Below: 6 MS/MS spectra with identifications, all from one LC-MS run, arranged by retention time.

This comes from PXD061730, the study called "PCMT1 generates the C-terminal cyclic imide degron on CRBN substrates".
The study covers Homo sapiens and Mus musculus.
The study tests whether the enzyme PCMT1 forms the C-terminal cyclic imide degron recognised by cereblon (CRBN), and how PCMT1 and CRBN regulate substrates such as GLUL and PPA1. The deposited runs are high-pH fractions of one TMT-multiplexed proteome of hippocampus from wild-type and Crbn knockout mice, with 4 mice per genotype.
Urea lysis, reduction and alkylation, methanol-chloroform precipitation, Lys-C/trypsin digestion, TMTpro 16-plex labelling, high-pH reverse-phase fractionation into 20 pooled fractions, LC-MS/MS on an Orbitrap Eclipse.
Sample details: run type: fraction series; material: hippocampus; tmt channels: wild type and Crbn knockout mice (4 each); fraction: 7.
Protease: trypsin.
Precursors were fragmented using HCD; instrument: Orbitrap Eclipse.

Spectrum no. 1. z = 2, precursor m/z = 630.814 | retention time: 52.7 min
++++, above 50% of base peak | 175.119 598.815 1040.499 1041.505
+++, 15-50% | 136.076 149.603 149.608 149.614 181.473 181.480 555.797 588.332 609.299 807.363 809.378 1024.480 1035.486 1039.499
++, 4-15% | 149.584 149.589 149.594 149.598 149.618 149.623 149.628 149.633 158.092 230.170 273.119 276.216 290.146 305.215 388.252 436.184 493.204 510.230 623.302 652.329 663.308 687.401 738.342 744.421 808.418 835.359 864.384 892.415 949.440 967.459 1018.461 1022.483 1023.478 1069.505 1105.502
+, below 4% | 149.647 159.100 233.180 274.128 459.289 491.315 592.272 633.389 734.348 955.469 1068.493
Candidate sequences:
  [TMTpro]-M[Oxidation]AEVGYDR (99%)
Calculated monoisotopic mass: 1259.6141 Da
Ions assigned:
| m/z | ion |
|---|---|
| 136.076 | Y immonium |
| 158.092 | y1-NH3 |
| 175.119 | y1 |
| 273.119 | y2-NH3 |
| 290.146 | y2 |
| 305.215 | intact tag |
| 436.184 | y3-NH3 |
| 459.289 | b2-CH4SO |
| 493.204 | y4-NH3 |
| 510.230 | y4 |
| 588.332 | b3-CH4SO |
| 592.272 | y5-NH3 |
| 598.815 | parent-CH4SO 2+ |
| 609.299 | y5 |
| 652.329 | b3 |
| 687.401 | b4-CH4SO |
| 738.342 | y6 |
| 744.421 | b5-CH4SO |
| 808.418 | b5 |
| 809.378 | y7 |
| 1068.493 | b7-H2O |
| 1069.505 | b7-H2O iso1 |

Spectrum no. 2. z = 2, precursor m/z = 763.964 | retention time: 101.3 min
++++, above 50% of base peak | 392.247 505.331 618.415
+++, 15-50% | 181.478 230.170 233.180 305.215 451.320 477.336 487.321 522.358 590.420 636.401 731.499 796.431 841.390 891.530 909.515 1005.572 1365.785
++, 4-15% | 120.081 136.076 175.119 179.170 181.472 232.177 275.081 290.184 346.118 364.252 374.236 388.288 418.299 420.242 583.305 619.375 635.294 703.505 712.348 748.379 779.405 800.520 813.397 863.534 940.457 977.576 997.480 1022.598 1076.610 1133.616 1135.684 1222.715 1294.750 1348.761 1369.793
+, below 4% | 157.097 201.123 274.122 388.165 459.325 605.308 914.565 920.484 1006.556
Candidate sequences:
  [TMTpro]-SLILC[Carbamidomethyl]NAK[TMTpro] (99%)
Calculated monoisotopic mass: 1525.9147 Da
Ions assigned:
| m/z | ion |
|---|---|
| 274.122 | internal LC[Carbamidomethyl] |
| 275.081 | internal C[Carbamidomethyl]N |
| 305.215 | intact tag |
| 346.118 | internal C[Carbamidomethyl]NA |
| 364.252 | a1 |
| 388.165 | internal LC[Carbamidomethyl]N |
| 392.247 | b1 |
| 451.320 | y1 |
| 477.336 | a2 |
| 487.321 | b2-H2O |
| 505.331 | b2 |
| 522.358 | y2 |
| 590.420 | a3 |
| 618.415 | b3 |
| 619.375 | y3-NH3 |
| 636.401 | y3 |
| 703.505 | a4 |
| 731.499 | b4 |
| 779.405 | y4-NH3 |
| 796.431 | y4 |
| 863.534 | a5 |
| 891.530 | b5 |
| 909.515 | y5 |
| 977.576 | a6 |
| 1005.572 | b6 |
| 1022.598 | y6 |
| 1076.610 | b7 |
| 1135.684 | y7 |

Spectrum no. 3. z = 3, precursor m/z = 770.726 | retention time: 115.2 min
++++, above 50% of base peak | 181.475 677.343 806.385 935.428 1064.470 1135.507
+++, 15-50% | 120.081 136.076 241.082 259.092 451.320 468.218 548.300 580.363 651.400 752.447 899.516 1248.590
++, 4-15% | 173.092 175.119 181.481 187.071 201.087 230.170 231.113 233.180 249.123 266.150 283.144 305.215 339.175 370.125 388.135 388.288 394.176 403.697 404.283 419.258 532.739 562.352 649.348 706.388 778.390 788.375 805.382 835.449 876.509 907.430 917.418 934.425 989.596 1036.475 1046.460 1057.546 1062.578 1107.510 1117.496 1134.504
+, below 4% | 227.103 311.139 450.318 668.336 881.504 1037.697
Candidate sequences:
  [TMTpro]-NEEEEEAIYFTAEK[TMTpro] (99%)
Calculated monoisotopic mass: 2309.1560 Da
Ions assigned:
| m/z | ion |
|---|---|
| 120.081 | F immonium |
| 136.076 | Y immonium |
| 173.092 | internal TA |
| 201.087 | internal EA |
| 231.113 | internal FT-H2O |
| 241.082 | internal EE-H2O |
| 249.123 | internal FT |
| 259.092 | internal EE |
| 283.144 | internal YF-CO |
| 305.215 | intact tag |
| 311.139 | internal YF |
| 370.125 | internal EEE-H2O |
| 388.135 | internal EEE |
| 419.258 | b1 |
| 451.320 | y1 |
| 548.300 | b2 |
| 562.352 | y2-H2O |
| 580.363 | y2 |
| 649.348 | a3 |
| 651.400 | y3 |
| 677.343 | b3 |
| 752.447 | y4 |
| 778.390 | a4 |
| 788.375 | b4-H2O |
| 806.385 | b4 |
| 881.504 | y5-H2O |
| 899.516 | y5 |
| 907.430 | a5 |
| 917.418 | b5-H2O |
| 935.428 | b5 |
| 1036.475 | a6 |
| 1046.460 | b6-H2O |
| 1062.578 | y6 |
| 1064.470 | b6 |
| 1107.510 | a7 |
| 1117.496 | b7-H2O |
| 1135.507 | b7 |
| 1248.590 | b8 |

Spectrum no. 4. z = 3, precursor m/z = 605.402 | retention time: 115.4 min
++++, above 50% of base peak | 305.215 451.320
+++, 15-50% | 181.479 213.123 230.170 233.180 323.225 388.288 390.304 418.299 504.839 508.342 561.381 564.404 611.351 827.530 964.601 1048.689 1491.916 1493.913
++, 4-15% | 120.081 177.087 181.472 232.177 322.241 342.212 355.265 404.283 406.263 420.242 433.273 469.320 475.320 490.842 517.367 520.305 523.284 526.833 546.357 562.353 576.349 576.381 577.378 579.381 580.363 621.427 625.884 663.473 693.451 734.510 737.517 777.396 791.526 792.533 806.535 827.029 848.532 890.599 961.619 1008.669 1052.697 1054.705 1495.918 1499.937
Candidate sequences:
  [TMTpro]-K[TMTpro]ISAIIEK[TMTpro] (99%)
Calculated monoisotopic mass: 1813.1859 Da
Ions assigned:
| m/z | ion |
|---|---|
| 305.215 | intact tag |
| 451.320 | y1 |
| 469.320 | b3 2+ |
| 504.839 | b4 2+ |
| 561.381 | b5 2+ |
| 562.353 | y2-H2O |
| 580.363 | y2 |
| 693.451 | y3 |
| 737.517 | b1 |
| 806.535 | y4 |
| 964.601 | y6 |
| 1008.669 | b4 |

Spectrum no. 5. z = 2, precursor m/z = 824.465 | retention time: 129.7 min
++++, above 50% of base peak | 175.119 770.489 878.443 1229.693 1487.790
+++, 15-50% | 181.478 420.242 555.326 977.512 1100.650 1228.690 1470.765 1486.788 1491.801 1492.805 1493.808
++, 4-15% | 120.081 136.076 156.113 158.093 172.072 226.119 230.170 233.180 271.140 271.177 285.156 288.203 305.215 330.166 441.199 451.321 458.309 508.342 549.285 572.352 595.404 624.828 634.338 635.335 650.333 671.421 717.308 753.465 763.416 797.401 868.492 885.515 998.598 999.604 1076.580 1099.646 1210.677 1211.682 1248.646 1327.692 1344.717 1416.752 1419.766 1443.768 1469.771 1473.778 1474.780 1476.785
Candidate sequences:
  [TMTpro]-DETLDVVNGLLR (99%)
Calculated monoisotopic mass: 1646.9164 Da
Ions assigned:
| m/z | ion |
|---|---|
| 158.093 | y1-NH3 |
| 172.072 | internal NG |
| 175.119 | y1 |
| 271.140 | internal VNG |
| 271.177 | y2-NH3 |
| 285.156 | internal NGL |
| 288.203 | y2 |
| 305.215 | intact tag |
| 330.166 | internal TLD |
| 420.242 | b1 |
| 458.309 | y4 |
| 549.285 | b2 |
| 555.326 | y5-NH3 |
| 572.352 | y5 |
| 650.333 | b3 |
| 671.421 | y6 |
| 753.465 | y7-NH3 |
| 763.416 | b4 |
| 770.489 | y7 |
| 868.492 | y8-NH3 |
| 878.443 | b5 |
| 885.515 | y8 |
| 977.512 | b6 |
| 998.598 | y9 |
| 1076.580 | b7 |
| 1099.646 | y10 |
| 1210.677 | y11-H2O |
| 1228.690 | y11 |

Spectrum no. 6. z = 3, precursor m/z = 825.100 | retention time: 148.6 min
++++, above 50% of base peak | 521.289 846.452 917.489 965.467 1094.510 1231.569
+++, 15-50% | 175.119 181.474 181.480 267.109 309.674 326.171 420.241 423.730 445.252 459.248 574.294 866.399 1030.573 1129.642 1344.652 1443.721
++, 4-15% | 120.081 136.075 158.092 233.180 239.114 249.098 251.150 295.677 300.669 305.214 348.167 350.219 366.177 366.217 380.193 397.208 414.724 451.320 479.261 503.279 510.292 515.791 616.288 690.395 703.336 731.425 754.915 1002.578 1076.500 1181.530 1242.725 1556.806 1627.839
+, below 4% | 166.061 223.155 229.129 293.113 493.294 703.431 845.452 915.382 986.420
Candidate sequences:
  [TMTpro]-DTPLDAIVIHEVYEEGAAAR (99%)
Calculated monoisotopic mass: 2472.2821 Da
Ions assigned:
| m/z | ion |
|---|---|
| 136.075 | Y immonium |
| 158.092 | y1-NH3 |
| 175.119 | y1 |
| 223.155 | internal IH-CO |
| 229.129 | y2-NH3 |
| 239.114 | internal HE-CO |
| 249.098 | internal HE-H2O |
| 251.150 | internal IH |
| 267.109 | internal HE |
| 293.113 | internal YE |
| 305.214 | intact tag |
| 326.171 | internal PLD |
| 348.167 | internal HEV-H2O |
| 350.219 | internal VIH |
| 366.177 | internal HEV |
| 380.193 | internal IHE |
| 397.208 | internal PLDA |
| 420.241 | b1 |
| 445.252 | y5 |
| 479.261 | internal VIHE |
| 493.294 | a2 |
| 503.279 | b2-H2O |
| 510.292 | internal PLDAI |
| 521.289 | b2 |
| 574.294 | y6 |
| 616.288 | y11 2+ |
| 690.395 | b10 2+ |
| 703.336 | y7 |
| 703.431 | a4 |
| 731.425 | b4 |
| 754.915 | b11 2+ |
| 846.452 | b5 |
| 866.399 | y8 |
| 917.489 | b6 |
| 965.467 | y9 |
| 1002.578 | a7 |
| 1030.573 | b7 |
| 1076.500 | y10-H2O |
| 1094.510 | y10 |
| 1129.642 | b8 |
| 1231.569 | y11 |
| 1242.725 | b9 |
| 1344.652 | y12 |
| 1443.721 | y13 |
| 1556.806 | y14 |
| 1627.839 | y15 |